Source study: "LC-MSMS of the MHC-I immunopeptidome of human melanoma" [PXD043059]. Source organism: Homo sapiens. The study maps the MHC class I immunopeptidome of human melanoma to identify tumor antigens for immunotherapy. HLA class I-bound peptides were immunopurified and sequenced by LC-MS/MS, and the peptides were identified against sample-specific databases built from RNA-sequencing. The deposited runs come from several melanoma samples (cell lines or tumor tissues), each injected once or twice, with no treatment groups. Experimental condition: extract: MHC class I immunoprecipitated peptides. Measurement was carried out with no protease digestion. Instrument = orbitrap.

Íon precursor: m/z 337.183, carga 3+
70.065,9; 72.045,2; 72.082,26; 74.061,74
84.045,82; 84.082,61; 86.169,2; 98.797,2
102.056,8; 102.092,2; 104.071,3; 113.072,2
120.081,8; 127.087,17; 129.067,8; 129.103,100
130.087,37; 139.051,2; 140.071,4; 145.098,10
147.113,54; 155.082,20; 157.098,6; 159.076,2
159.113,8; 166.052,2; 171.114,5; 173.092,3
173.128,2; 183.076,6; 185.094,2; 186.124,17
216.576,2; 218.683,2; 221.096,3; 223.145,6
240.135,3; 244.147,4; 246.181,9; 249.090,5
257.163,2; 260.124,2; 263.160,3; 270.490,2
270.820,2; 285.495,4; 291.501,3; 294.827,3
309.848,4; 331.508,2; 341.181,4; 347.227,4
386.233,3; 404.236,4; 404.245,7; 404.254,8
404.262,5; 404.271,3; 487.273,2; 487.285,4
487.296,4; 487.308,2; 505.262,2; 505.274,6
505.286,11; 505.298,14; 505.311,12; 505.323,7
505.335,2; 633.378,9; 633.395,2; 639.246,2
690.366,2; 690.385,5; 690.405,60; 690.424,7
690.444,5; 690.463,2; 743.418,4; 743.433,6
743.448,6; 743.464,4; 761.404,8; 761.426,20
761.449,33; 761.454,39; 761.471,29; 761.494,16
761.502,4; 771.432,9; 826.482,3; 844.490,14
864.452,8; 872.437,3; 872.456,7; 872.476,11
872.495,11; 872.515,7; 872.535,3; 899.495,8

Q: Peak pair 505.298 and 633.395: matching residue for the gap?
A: Observed 128.097, residue mass 128.095, matched to lysine (K).

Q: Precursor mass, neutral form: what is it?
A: (m/z − 1.00728) × 3 = 1008.527 Da.

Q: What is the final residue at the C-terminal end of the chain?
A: Lysine, symbol K.

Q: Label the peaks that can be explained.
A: imm V 72.08, y1 2+ 74.06, imm K-NH3 84.08, y1-H2O 129.10, y1-NH3 130.09, y1 147.11, b2-CH4SO 185.09, a2 221.10, y5-H2O 2+ 244.15, y2 246.18, b2 249.09, int AGK 257.16, int TGT 260.12, prec-NH3 3+ 331.51, y3 347.23, y4-H2O 386.23, y4 404.25, y5-H2O 487.29, prec 2+ 505.27, y5 505.30, y6 633.40, y7 690.41, y8-H2O 743.45, y8 761.45, y9-H2O 844.49

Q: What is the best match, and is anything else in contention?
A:
* M[Oxidation]TAGKTGTVK (very high)

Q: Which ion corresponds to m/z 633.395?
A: That peak, m/z 633.395, is y6: the last 6 residues (KTGTVK), charge 1+.